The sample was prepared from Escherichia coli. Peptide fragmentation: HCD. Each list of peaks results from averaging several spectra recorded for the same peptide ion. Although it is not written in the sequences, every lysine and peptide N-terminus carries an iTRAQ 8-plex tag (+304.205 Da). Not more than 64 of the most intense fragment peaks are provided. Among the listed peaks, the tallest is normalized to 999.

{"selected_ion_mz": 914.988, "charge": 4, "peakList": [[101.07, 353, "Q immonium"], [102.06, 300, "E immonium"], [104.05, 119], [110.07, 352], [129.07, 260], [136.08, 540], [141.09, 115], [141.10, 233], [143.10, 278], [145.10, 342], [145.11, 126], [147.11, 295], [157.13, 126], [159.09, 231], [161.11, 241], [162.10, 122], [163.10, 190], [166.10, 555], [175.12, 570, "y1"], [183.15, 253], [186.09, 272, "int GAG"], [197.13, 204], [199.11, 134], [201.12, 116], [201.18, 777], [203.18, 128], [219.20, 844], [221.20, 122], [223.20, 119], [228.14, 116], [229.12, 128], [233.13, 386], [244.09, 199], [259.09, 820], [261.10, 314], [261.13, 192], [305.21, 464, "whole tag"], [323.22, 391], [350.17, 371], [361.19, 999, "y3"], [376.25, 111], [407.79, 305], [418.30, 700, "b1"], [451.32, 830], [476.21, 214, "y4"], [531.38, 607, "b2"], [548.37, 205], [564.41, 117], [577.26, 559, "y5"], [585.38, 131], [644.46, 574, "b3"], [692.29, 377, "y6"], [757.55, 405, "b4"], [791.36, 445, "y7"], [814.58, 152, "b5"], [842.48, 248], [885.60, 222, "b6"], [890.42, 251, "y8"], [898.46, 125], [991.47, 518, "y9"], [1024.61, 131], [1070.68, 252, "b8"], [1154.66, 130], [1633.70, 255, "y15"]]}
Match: IIILGAGQVGGTLAENLVGENNDITVVDTN[+0.9840]GER
Reliability: confident
Modifications: deamidation on N30
Molecular formula: C149[13C]7H262N43[15N]O56
Calculated mass: 3655.9212 Da
Intensity explained: 41%
Cleavages seen: 16 of 32
Organism: Escherichia coli
Order taken from the database: G7-Q8, V9-V18, G19-I24, G31-E32